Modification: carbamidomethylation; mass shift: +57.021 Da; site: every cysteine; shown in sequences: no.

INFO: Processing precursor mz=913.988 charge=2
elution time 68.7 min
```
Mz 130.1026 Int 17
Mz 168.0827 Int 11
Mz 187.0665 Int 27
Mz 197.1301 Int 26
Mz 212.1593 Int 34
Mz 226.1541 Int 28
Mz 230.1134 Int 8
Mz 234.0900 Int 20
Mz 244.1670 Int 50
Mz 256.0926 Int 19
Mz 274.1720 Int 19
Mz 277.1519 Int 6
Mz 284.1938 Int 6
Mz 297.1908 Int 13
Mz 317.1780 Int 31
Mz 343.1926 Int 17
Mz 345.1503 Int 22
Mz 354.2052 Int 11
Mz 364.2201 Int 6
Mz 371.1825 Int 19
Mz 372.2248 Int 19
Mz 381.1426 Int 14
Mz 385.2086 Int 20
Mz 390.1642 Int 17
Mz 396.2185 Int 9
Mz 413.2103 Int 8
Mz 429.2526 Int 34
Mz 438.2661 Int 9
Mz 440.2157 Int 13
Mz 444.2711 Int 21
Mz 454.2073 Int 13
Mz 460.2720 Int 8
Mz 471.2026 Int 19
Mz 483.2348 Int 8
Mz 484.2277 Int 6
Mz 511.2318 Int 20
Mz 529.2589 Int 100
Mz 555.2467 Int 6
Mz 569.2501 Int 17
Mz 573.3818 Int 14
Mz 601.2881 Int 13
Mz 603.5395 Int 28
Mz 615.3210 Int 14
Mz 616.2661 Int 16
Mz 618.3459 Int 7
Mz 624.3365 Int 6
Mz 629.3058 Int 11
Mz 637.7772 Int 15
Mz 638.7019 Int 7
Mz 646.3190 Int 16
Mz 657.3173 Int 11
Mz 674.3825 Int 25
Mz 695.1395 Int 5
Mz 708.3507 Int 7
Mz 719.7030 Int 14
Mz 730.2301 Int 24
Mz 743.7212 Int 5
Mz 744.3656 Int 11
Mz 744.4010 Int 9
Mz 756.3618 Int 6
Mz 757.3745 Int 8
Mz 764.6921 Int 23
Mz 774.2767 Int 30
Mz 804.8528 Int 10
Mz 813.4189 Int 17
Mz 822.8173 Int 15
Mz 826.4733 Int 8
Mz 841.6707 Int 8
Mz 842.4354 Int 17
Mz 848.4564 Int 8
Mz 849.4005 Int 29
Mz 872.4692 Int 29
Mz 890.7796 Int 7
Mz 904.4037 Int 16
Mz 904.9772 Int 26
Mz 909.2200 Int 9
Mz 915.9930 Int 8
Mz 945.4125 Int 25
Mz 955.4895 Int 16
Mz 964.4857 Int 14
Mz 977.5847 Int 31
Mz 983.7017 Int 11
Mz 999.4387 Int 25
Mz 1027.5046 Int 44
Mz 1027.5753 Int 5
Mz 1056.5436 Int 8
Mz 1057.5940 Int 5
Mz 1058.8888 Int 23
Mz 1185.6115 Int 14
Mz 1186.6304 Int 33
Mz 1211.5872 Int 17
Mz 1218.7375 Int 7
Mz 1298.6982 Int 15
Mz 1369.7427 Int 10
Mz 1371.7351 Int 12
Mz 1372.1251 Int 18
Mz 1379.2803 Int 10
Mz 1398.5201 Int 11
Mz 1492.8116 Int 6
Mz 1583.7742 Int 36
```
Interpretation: LGESAAIEALKEWGQPK
Certainty: uncertain
Also possible: LGESAAIEAIKEWGQPK (uncertain)
Neutral mass: 1825.961 Da
Identified fragments under the best match:
| m/z | ion |
|---|---|
| 226.1541 | y2-H2O |
| 230.1134 | internal-SAA |
| 244.1670 | y2 |
| 372.2248 | y3 |
| 385.2086 | internal-AAIE |
| 429.2526 | y4 |
| 440.2157 | b5-H2O |
| 529.2589 | b6 |
| 615.3210 | y5 |
| 624.3365 | b7-H2O |
| 744.3656 | y6 |
| 842.4354 | b9 |
| 872.4692 | y7 |
| 904.9772 | precursor-H2O++ |
| 1185.6115 | y10 |
| 1298.6982 | y11 |
| 1369.7427 | y12 |

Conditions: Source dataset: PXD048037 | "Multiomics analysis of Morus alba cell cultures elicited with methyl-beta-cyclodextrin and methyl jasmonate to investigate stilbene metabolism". Species sampled: Morus alba. Conditions of this sample: material: suspension culture cells; extract: total protein, phenol extraction, tryptic digest; time: 72 h. Digestion: trypsin. Acquisition details: instrument 6550 iFunnel Q-TOF LC/MS, fragmentation CID.